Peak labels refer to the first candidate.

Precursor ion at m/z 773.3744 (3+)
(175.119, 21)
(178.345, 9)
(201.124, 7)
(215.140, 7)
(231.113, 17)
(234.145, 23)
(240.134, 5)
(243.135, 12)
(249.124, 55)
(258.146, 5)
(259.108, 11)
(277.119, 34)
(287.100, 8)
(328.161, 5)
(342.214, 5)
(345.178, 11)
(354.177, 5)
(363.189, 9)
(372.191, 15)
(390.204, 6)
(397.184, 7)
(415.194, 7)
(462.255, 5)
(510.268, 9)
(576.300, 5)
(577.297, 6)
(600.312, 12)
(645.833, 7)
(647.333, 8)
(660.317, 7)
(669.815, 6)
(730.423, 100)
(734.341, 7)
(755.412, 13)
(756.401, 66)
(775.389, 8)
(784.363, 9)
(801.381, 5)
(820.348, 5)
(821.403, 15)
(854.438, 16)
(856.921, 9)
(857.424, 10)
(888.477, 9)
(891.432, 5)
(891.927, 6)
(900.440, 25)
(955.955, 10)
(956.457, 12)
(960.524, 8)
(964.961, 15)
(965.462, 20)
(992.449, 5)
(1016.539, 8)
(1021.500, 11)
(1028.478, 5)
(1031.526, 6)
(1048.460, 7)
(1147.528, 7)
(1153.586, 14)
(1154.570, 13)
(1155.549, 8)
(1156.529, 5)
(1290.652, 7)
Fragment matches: 215.140 (internal LE-CO); 234.145 (y2); 243.135 (internal LE); 249.124 (a2); 259.108 (b2-H2O); 277.119 (b2); 345.178 (y3-H2O); 363.189 (y3); 372.191 (b3-H2O); 390.204 (b3); 462.255 (y4); 576.300 (y5); 577.297 (y10++); 645.833 (y11++); 647.333 (y6); 775.389 (y7); 821.403 (y14++); 856.921 (y15++); 857.424 (y15++ M+1); 888.477 (y8); 891.432 (y16-H2O++); 891.927 (y16-NH3++); 900.440 (y16++); 955.955 (y17-H2O++); 956.457 (y17-NH3++); 964.961 (y17++); 965.462 (y17++ M+1); 1016.539 (y9); 1021.500 (y18++); 1153.586 (y10); 1290.652 (y11)
Candidate: EFLESASTYHHQLQANVESK (confidence 0.99)
Modifications: none
Calculated mass: 2317.0975 Da
Precursor error: +1.7 ppm
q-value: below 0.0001
Order not shown by the fragments: E1-F2, S7-Y9, S19-K20

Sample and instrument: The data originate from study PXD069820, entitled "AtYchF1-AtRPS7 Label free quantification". The sample comes from Arabidopsis thaliana. Sample details: material: whole seedlings; time: 11 days old. Enzyme used for proteolysis: trypsin. Tandem mass spectra were obtained on Orbitrap Fusion Lumos by means of HCD fragmentation.